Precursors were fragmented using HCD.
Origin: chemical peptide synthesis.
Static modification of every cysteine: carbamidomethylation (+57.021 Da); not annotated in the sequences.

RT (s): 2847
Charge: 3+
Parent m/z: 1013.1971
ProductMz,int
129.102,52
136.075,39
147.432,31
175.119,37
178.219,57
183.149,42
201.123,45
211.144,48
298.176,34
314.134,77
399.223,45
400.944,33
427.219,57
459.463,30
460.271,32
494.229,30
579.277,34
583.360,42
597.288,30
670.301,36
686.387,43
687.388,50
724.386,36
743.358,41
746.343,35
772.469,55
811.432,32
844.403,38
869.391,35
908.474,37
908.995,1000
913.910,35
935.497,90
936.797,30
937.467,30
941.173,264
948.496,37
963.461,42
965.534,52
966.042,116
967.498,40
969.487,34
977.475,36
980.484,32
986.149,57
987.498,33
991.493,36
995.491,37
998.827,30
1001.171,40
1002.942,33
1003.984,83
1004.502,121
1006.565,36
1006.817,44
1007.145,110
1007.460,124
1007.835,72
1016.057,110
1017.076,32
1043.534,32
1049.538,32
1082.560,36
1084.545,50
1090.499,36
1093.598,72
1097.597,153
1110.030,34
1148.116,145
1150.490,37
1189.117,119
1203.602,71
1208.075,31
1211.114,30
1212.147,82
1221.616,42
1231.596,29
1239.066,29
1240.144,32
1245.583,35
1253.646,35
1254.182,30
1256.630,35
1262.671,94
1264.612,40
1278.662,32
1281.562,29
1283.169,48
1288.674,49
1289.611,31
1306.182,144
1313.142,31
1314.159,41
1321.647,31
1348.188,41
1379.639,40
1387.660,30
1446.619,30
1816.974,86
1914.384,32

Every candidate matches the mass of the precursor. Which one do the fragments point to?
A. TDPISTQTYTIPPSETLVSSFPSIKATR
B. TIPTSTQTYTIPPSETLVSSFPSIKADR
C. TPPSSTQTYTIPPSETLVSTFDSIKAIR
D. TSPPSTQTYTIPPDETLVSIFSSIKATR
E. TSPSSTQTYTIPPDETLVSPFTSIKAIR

A
Match counts for b and y ions: 19 for A, 1 for B, 2 for C, 2 for D and 2 for E.

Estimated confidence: 99%
Ions assigned:
- 908.995: y17(2+)
- 941.173: y26(3+)
- 1097.597: y20(2+)
- 1148.116: y21(2+)
- 1306.182: y24(2+)
- 1007.460: b9
- 966.042: y18(2+)+i
- 1016.057: y19(2+)
- 1262.671: y23(2+)
- 1816.974: y17
- 1212.147: y22(2+)
- 314.134: b3
- 1093.598: y10
- 1203.602: b11-18
- 427.219: b4
- 772.469: y7
- 965.534: y18(2+)
- 211.144: int PI
- 399.223: a4
- 201.123: int IS
- 183.149: int PI-28
- 743.358: b7
- 136.075: immonium Y
- 844.403: b8
- 175.119: y1
- 1006.565: y9
- 1090.499: b10-18
- 1253.646: y23-18(2+)
- 298.176: int PIS
- 460.271: y8(2+)
- 597.288: b6-18